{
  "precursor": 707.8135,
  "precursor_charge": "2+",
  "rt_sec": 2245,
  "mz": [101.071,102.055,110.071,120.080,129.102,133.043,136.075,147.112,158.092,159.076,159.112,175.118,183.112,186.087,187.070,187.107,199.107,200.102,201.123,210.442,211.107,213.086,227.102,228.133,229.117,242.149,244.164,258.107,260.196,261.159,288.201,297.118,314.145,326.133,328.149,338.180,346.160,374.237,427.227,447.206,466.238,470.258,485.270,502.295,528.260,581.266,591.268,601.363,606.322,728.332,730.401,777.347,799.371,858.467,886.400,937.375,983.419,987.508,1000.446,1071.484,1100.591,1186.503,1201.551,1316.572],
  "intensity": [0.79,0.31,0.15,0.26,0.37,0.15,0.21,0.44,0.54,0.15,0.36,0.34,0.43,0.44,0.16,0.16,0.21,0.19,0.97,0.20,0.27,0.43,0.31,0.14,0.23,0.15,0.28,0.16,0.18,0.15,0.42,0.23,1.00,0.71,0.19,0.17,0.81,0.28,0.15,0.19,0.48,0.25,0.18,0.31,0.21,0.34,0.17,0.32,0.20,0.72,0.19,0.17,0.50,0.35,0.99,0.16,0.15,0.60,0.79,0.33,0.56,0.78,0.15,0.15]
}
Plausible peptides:
- EVDANSAFDQYR (99%)
Modified residues: none | Theoretical neutral mass: 1413.6161 Da | Error: -2.6 ppm | Share of listed intensity explained: 48% | Bond coverage: 10 of 11 | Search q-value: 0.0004 | Neutral mass: 1413.612 Da | Cleavage: one end was not made by the enzyme
Marked peaks: y1 at 175.12, y2 at 338.18, y3 at 466.24, y4 at 581.27, y5 at 728.33, y6 at 799.37, y7 at 886.40, y8 at 1000.45, y9 at 1071.48, y10 at 1186.50, b2 at 229.12, y1-NH3 at 158.09, y8-NH3 at 983.42, b2-H2O at 211.11, b3-H2O at 326.13, a1 at 102.06, a2 at 201.12, internal SA at 159.08, internal AN at 186.09, internal DA at 187.07, imm Q at 101.07, imm F at 120.08, imm Y at 136.08

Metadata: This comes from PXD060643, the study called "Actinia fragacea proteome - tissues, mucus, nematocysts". The sample was obtained from Actinia fragacea. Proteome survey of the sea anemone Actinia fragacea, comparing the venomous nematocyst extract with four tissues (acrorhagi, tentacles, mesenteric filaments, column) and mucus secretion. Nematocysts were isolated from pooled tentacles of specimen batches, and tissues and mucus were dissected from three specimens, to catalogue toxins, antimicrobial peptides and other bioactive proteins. Experimental condition: extract: SDT buffer protein extract, trypsin digest. Protease used: trypsin. Data were collected on Q Exactive HF.